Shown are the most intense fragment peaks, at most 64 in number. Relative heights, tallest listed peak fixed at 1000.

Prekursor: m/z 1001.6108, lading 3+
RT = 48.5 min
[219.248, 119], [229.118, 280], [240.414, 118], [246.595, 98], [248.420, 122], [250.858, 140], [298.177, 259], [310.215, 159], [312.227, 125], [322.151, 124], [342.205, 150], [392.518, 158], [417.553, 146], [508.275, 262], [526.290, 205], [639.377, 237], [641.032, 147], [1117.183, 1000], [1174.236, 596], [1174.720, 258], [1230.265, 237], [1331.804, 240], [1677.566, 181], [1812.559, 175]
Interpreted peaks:
229.118	b2
310.215	PLV internal
312.227	LVV internal
342.205	b3
526.290	b5-H2O
639.377	b6-H2O
1117.183	y18^2
1230.265	y20^2
Hits:
* DILTTLLPLVVLFLIFYFLIVRPQR (60%)
* something else (40%)
Neutral mass: 3001.811 Da

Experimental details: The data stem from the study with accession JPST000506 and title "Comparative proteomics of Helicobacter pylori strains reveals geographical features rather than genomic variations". Experimental condition: organism: Helicobacter pylori. Enzyme used for proteolysis: trypsin.